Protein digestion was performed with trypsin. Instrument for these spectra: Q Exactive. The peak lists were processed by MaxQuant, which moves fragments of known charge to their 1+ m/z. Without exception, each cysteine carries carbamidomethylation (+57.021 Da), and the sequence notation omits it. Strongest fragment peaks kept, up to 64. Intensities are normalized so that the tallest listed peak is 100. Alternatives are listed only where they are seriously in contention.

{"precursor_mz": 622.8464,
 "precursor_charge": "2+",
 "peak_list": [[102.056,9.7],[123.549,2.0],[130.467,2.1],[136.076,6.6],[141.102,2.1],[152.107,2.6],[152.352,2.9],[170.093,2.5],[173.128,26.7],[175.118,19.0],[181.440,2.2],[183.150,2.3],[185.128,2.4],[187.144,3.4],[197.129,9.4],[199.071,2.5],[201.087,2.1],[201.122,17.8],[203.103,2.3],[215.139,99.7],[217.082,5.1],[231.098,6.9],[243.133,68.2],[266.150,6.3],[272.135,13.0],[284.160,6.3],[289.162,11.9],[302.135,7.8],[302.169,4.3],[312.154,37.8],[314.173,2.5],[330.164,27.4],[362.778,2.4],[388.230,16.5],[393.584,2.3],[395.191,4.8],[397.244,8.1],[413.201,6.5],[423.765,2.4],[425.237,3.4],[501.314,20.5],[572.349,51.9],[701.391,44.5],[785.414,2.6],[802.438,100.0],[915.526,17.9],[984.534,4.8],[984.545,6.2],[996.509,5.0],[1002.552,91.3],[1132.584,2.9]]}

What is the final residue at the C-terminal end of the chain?
Arginine (R)

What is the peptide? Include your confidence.
LESLTEALVNR
P(correct): 99%

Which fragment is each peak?
- y1, 175.12
- y2, 289.16
- y3, 388.23
- y4, 501.31
- y5, 572.35
- y6, 701.39
- y7, 802.44
- y8, 915.53
- y9, 1002.55
- b2, 243.13
- b3, 330.16
- y2-NH3, 272.14
- y7-NH3, 785.41
- y9-H2O, 984.55
- b3-H2O, 312.15
- b4-H2O, 425.24
- a2, 215.14
- a3, 302.17
- int SL-CO, 173.13
- int AL, 185.13
- int ES-H2O, 199.07
- int EA, 201.09
- int SL, 201.12
- int TE-CO, 203.10
- int ES, 217.08
- int TE, 231.10
- int TEA, 302.14
- int EAL, 314.17
- immonium E, 102.06